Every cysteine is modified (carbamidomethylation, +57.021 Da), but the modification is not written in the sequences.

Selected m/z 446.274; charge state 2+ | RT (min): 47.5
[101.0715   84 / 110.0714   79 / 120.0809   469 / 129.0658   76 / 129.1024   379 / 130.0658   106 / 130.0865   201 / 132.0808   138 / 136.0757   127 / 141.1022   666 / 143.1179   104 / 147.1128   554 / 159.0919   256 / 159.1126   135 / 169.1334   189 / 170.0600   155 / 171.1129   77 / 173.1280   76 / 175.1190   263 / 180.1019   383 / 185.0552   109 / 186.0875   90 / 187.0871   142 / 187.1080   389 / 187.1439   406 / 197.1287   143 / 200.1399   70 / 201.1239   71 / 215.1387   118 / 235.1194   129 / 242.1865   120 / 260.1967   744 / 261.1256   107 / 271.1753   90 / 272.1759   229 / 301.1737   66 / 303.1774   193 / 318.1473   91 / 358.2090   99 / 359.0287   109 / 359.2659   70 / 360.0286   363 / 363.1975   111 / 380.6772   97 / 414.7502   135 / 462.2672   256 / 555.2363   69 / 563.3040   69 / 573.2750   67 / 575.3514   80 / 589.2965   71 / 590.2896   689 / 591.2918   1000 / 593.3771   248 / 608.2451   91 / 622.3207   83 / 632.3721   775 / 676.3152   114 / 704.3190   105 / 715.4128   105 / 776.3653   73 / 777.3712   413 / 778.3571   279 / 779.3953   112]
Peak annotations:
  101.0715 a2
  110.0714 imm H
  129.0658 b2
  129.1024 y1-18
  130.0865 y1-17
  147.1128 y1
  186.0875 b3
  359.2659 y3
  593.3771 y5
Possible identities:
1) AGGLPHLVK: high, 85%
2) AGGLPHVLK: very low, 5%
Formula: C41H70N12O10
Backbone bonds with an ion: 5 of 8
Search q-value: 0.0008
Residues whose order the peaks leave open: A1-G2, P5-H6, L7-V8

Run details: Digestion of the proteins employed trypsin. Precursors were fragmented using HCD.